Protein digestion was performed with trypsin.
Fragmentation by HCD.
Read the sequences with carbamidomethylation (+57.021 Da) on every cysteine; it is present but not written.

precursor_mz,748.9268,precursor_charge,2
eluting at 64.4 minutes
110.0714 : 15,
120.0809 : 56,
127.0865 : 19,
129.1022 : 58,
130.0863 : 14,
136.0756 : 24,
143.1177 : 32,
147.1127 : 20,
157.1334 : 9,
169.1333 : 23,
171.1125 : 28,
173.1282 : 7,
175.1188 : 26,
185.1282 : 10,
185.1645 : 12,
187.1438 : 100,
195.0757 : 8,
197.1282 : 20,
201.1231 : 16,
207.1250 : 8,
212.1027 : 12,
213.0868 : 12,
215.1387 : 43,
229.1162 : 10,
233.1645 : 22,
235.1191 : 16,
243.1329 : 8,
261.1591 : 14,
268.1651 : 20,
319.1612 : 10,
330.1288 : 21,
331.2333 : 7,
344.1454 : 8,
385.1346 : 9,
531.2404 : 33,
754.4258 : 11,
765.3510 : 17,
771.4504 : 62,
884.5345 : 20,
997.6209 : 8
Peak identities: 175.1188 = y1; 771.4504 = y7; 884.5345 = y8; 997.6209 = y9; 171.1125 = b2; 754.4258 = y7-17; 143.1177 = a2; 330.1288 = int VDD; 344.1454 = int DDI; 120.0809 = immonium F
Putative peptide: AVVDDILPPAFLAR
Est. probability: 0.90
Competing matches: none close
PTMs: none
Chemical formula: C70H113N17O19
Calculated monoisotopic mass: 1495.8399 Da
Precursor error: -0.5 ppm
Share of listed intensity explained: 31%
Neutral mass: 1495.839 Da